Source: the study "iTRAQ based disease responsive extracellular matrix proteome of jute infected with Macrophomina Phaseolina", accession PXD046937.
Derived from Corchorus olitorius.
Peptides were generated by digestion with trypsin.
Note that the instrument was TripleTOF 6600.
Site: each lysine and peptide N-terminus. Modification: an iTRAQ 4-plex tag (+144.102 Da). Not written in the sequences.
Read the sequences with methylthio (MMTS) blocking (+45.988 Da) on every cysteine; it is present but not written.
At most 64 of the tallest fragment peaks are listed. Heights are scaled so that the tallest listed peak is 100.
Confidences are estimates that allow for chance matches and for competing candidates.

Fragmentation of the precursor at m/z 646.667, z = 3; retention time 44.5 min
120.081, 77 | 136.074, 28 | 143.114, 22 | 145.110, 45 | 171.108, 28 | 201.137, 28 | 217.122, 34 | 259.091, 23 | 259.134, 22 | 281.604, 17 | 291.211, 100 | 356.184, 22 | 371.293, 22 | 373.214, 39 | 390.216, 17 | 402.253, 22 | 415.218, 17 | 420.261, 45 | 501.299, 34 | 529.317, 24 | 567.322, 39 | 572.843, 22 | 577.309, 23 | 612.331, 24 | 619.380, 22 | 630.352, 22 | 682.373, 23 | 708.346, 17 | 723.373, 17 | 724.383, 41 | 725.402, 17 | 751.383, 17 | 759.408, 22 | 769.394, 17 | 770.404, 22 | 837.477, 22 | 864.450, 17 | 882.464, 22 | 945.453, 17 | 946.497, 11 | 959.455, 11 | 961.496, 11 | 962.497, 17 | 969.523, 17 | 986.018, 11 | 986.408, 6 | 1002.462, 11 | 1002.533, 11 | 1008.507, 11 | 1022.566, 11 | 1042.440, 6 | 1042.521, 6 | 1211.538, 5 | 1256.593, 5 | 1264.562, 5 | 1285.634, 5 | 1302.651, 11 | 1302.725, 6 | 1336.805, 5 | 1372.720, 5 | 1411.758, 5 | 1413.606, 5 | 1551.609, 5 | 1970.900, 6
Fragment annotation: 373.214 (y3) | 577.309 (y5) | 724.383 (y6) | 837.477 (y7) | 529.317 (b4) | 630.352 (b5) | 759.408 (b6) | 945.453 (b8) | 415.218 (int. AELT) | 120.081 (Imm-F) | 145.110 (cleaved tag)
Match: AAELTEADGVLFGFPTR - 0.90
Modifications: only the fixed ones
Molecular formula: C85[13C]3H136N21[15N]O27
Calculated monoisotopic mass: 1937.0016 Da
Backbone bonds with an ion: 8 of 16
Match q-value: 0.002
Source protein: NAD(P)H dehydrogenase (quinone) (COLO4_22123, A0A1R3INZ1)
Location: 128-144
Organism: Corchorus olitorius
Observed mass: 1936.979 Da